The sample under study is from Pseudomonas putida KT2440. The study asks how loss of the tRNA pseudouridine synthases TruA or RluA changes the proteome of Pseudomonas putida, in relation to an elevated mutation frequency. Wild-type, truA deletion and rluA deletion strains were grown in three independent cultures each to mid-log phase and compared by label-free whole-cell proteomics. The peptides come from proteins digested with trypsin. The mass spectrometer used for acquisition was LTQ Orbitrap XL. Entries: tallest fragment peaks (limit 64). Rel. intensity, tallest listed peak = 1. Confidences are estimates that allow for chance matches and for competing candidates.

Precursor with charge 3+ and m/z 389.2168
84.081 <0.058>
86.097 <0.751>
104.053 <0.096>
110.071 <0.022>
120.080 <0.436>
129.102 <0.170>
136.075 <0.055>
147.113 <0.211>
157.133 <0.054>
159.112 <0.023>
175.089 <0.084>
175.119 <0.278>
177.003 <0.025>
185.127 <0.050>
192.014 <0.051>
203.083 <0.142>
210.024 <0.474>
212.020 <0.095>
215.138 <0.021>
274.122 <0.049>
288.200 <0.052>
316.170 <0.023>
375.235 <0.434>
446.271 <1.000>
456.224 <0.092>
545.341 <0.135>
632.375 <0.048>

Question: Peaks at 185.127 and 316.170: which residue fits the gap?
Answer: Gap: 131.043 | Match: methionine (M) | Residue mass: 131.040

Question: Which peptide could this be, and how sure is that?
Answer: IAMAFSVASLR
ID confidence: 0.99

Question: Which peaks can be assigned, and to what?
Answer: 175.119 [y1+]; 288.200 [y2+]; 375.235 [y3+]; 446.271 [y4+]; 545.341 [y5+]; 632.375 [y6+]; 185.127 [b2+]; 316.170 [b3+]; 157.133 [a2+]; 175.089 [int(AM-CO)]; 203.083 [int(AM)]; 274.122 [int(AMA)]; 86.097 [L/I immonium]; 104.053 [M immonium]; 120.080 [F immonium]

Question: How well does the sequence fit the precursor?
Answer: We calculate m/z 389.2181, so the error is -3.4 ppm.